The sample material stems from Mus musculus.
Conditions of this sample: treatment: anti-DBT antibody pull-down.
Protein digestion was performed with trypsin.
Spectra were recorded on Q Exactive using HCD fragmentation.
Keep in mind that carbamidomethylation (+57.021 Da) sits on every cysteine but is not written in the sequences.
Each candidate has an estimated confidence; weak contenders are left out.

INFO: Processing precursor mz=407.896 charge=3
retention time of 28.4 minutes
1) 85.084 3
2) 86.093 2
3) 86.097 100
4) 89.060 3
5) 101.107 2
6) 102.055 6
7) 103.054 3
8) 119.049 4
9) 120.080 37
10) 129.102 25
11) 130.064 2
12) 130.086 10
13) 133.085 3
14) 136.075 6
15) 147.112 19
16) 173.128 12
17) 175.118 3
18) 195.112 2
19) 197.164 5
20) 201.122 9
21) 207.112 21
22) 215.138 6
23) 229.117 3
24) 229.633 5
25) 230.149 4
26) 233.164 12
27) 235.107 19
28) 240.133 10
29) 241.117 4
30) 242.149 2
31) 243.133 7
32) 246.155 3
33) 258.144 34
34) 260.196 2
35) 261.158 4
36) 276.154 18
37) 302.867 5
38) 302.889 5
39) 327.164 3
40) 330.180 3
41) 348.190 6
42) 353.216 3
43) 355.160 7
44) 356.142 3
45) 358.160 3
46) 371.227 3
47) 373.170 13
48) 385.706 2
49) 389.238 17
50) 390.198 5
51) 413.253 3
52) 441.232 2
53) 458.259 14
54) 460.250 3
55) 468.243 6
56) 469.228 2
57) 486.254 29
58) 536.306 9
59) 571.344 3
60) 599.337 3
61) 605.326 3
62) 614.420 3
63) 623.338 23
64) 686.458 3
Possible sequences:
1) KEDILSFLEK, 99%
PTMs: none; Elemental formula: C56H92N12O18; Bonds covered: 8 of 9; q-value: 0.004; From protein: Lipoamide acyltransferase component of branched-chain alpha-keto acid dehydrogenase complex, mitochondrial (Dbt, P53395); Precursor neutral mass: 1220.666 Da; Termini: one end was not made by the enzyme
Ions assigned: 147.112 y(1) +K, 276.154 y(2) +E, 389.238 y(3) +L, 536.306 y(4) +F, 623.338 y(5) +S, 258.144 b(2) +KE, 373.170 b(3) +D, 486.254 b(4) +I, 599.337 b(5) +L, 129.102 y(1)-H2O, 130.086 y(1)-NH3, 371.227 y(3)-H2O, 605.326 y(5)-H2O, 240.133 b(2)-H2O, 241.117 b(2)-NH3, 355.160 b(3)-H2O, 356.142 b(3)-NH3, 468.243 b(4)-H2O, 469.228 b(4)-NH3, 101.107 a(1), 230.149 a(2), 458.259 a(4), 571.344 a(5), 173.128 LS-CO internal, 201.122 LS internal, 207.112 SF-CO internal, 215.138 LE-CO internal, 229.117 DI internal, 233.164 FL-CO internal, 235.107 SF internal, 243.133 LE internal, 261.158 FL internal, 330.180 LSF-H2O internal, 348.190 LSF internal, 358.160 EDI internal, 390.198 FLE internal, 86.097 Imm-L/I, 102.055 Imm-E, 120.080 Imm-F